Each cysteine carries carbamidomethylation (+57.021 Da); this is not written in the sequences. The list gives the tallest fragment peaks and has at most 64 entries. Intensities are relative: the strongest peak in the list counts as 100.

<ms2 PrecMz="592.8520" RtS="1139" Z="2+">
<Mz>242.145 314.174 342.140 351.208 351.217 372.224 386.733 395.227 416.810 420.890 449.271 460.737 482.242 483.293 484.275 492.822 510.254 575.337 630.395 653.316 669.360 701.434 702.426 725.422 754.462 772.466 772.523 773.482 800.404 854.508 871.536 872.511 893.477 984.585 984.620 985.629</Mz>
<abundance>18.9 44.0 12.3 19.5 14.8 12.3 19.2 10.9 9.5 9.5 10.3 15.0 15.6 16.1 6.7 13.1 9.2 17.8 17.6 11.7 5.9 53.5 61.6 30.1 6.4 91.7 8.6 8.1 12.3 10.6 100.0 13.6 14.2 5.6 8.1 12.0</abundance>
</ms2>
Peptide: AEIVAAQLNKK (99%)
PTMs: none; Molecular formula: C52H93N15O16; Calculated monoisotopic mass: 1183.6925 Da; Precursor error: -2.6 ppm; Bonds covered: 5 of 10; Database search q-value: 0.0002; Measured neutral mass: 1183.689 Da; Order not shown by the fragments: A1-E2, Q7-K11
Annotation: 630.395 is y5, 701.434 is y6, 351.217 is y6(2+), 772.466 is y7, 386.733 is y7(2+), 871.536 is y8, 984.620 is y9, 492.822 is y9(2+), 314.174 is b3, 484.275 is b5, 372.224 is y3-NH3, 854.508 is y8-NH3, 395.227 is b4-H2O, 893.477 is b9-NH3

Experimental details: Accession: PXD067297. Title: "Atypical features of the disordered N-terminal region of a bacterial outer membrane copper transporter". Sample organism: Caulobacter vibrioides NA1000. Conditions of this sample: strain: NA1000; medium: PYE. The enzyme used for digestion was trypsin. Instrument = timsTOF Pro.